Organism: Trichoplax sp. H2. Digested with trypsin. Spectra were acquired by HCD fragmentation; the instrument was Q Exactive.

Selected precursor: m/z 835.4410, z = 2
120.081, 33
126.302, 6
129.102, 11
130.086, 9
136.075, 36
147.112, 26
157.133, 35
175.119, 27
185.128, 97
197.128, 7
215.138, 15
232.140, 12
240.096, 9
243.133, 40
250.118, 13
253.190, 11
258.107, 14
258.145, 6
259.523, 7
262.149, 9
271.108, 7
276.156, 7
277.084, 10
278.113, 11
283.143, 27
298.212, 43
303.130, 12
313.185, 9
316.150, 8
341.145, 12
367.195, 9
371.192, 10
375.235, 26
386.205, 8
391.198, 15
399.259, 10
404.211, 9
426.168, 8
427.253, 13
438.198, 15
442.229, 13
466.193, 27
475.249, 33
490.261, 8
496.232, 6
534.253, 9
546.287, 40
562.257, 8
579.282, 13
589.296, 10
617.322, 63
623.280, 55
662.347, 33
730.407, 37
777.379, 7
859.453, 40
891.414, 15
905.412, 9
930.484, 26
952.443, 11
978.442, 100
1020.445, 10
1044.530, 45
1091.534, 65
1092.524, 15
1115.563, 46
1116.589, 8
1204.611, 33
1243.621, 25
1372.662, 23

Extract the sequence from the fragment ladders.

A neutral mass of 1668.867 Da follows from the precursor at m/z 835.4410 with charge 2+.

Starting from water plus a proton (19.018), the y series reads from the C-terminus:
y1 147.112: +128.094 = K
y2 276.156: +129.044 = E
y3 404.211: +128.055 = Q
y4 475.249: +71.038 = A
y5 546.287: +71.038 = A
y6 617.322: +71.035 = A
y7 730.407: +113.085 = L/I
y8 859.453: +129.046 = E
y9 930.484: +71.031 = A
y10 1044.530: +114.046 = N
y11 1115.563: +71.033 = A
y12 1243.621: +128.058 = Q
y13 1372.662: +129.041 = E
Remaining mass between the last y ion and MH+: 297.21 = an unassigned stretch

b series (read from the N-terminus; start 1.007, a proton):
b2 185.128: +184.121 = a gap, perhaps A + L/I
b3 298.212: +113.084 = L/I
b4 427.253: +129.041 = E

From these steps alone: [184.121 Da]LEQANAELAAAQEK. L is written for L/I.

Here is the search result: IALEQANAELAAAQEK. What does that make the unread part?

IA weighs 184.121, for the gap of 184.121.
Whole peptide: calculated 1668.868 Da, measured 1668.867.

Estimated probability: 99%
Peak annotations:
- y1-H2O, 129.102
- y1-NH3, 130.086
- y1, 147.112
- a2, 157.133
- b2, 185.128
- int(LE-CO), 215.138
- int(EQ-H2O), 240.096
- int(LE), 243.133
- int(EQ), 258.107
- y2-H2O, 258.145
- y2, 276.156
- b3, 298.212
- int(LEQ), 371.192
- y3-H2O, 386.205
- a4, 399.259
- y3, 404.211
- b4, 427.253
- int(ALEQ), 442.229
- y4, 475.249
- y5, 546.287
- y6, 617.322
- y7, 730.407
- y8, 859.453
- y9, 930.484
- y10, 1044.530
- y11, 1115.563
- y12, 1243.621
- y13, 1372.662